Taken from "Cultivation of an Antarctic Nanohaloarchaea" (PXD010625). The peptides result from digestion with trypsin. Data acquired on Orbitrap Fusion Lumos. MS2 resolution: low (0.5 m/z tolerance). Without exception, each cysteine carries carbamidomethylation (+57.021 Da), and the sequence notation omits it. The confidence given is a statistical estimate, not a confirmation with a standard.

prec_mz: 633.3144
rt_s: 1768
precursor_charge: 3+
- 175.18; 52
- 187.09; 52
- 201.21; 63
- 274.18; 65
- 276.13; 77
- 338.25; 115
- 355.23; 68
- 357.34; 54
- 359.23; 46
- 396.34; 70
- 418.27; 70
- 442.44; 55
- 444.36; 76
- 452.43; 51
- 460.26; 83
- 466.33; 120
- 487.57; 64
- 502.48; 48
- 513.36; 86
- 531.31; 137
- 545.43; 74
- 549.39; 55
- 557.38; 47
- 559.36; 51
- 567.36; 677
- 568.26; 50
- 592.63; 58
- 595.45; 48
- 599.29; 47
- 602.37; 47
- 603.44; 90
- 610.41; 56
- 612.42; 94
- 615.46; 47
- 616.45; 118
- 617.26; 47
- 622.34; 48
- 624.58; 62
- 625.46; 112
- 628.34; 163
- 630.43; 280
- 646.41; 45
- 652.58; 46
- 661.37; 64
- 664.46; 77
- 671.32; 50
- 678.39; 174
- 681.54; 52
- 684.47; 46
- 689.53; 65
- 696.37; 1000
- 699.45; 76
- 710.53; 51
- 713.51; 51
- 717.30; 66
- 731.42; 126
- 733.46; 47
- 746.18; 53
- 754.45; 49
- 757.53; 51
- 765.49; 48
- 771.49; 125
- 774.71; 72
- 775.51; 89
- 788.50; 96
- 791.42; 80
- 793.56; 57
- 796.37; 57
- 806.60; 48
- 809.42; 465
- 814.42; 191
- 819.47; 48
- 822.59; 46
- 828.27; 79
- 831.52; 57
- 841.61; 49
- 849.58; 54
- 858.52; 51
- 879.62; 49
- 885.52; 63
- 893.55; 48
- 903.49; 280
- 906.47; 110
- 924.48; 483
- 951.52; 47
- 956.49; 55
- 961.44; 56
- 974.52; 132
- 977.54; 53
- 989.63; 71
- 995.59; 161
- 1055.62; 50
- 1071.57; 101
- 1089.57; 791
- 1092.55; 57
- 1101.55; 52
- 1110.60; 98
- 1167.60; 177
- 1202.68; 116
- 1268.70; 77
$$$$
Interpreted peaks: {"175.18": "y1+", "338.25": "y2+", "355.23": "b3-H2O+", "444.36": "b4+", "452.43": "b9++", "466.33": "y3+", "513.36": "b5-H2O+", "531.31": "b5+", "545.43": "b11++", "567.36": "y4+", "568.26": "y4+ iso1", "612.42": "b6-H2O+", "630.43": "b6+", "678.39": "y5-H2O+", "684.47": "y12++", "696.37": "y5+", "713.51": "b7-H2O+", "731.42": "b7+", "771.49": "b8-NH3+", "788.50": "b8+", "791.42": "y6-H2O+", "809.42": "y6+", "903.49": "b9+", "906.47": "y7-H2O+", "924.48": "y7+", "974.52": "b10+", "995.59": "y8+", "1071.57": "b11-H2O+", "1089.57": "b11+", "1110.60": "y9+", "1167.60": "y10+", "1202.68": "b12+", "1268.70": "y11+"}
Assignment: KFPASVTGDADLETQYR
How sure: 0.99
Other possibilities: none
Modifications: none; Formula: C83H128N22O29; Precursor error: -0.2 ppm; Neutral mass: 1896.921 Da; Stretches of unproven order: K1-A4